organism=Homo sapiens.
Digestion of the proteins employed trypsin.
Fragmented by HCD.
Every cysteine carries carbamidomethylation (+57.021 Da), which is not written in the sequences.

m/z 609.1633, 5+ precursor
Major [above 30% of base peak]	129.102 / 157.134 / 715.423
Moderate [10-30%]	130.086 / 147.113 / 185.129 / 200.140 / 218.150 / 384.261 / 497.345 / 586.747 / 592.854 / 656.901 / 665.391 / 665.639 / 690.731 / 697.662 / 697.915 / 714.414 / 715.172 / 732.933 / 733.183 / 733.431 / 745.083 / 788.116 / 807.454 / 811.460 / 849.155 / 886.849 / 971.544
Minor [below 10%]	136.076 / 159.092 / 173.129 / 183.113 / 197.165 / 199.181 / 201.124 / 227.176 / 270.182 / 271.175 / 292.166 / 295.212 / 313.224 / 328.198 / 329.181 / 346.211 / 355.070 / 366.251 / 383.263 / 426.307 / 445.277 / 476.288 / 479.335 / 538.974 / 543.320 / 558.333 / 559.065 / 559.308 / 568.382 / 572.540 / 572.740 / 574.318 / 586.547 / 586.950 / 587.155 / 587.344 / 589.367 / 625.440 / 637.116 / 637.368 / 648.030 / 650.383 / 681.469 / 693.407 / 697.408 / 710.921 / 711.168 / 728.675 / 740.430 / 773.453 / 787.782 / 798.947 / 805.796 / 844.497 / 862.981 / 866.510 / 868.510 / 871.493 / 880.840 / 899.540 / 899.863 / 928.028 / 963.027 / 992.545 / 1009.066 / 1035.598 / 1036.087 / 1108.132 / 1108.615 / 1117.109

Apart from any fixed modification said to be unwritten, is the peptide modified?
Nope.

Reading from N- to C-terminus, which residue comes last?
Lysine, i.e. K.

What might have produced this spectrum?
LAAKLLAKYKSLQWDKVLRLEEVQAK, 0.98

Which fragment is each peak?
  129.102 y1-H2O
  157.134 a2
  200.140 y2-H2O
  656.901 y11++
  185.129 b2
  807.454 y13++
  592.854 y10++
  714.414 y12++
  384.261 b4
  497.345 b5
  218.150 y2
  811.460 y20+++
  971.544 y16++
  849.155 y21+++
  586.747 y25^5 isotope
  745.083 y18+++
  147.113 y1
  788.116 y19+++ isotope
  886.849 y22+++
  690.731 y17+++
  130.086 y1-NH3
  445.277 y4
  648.030 y16+++
  426.307 int AKLL
  586.547 y25^5
  543.320 y9++
  329.181 y3-NH3
  199.181 int LL-CO
  313.224 int AKL
  292.166 int KY
  681.469 b7
  586.950 y25^5 2nd isotope
  159.092 W immonium
  787.782 y19+++
  574.318 y5
  227.176 int LL
  136.076 Y immonium
  366.251 b4-H2O
  1035.598 y17++
  346.211 y3
  928.028 y15++
  587.155 y25^5 3rd isotope
  866.510 b22+++
  328.198 y3-H2O
  476.288 int LAKY
  1108.615 y18-NH3++
  798.947 y13-NH3++
  479.335 b5-H2O
  963.027 y16-NH3++
  201.124 y2-NH3
  271.175 int AAK
  899.540 b23+++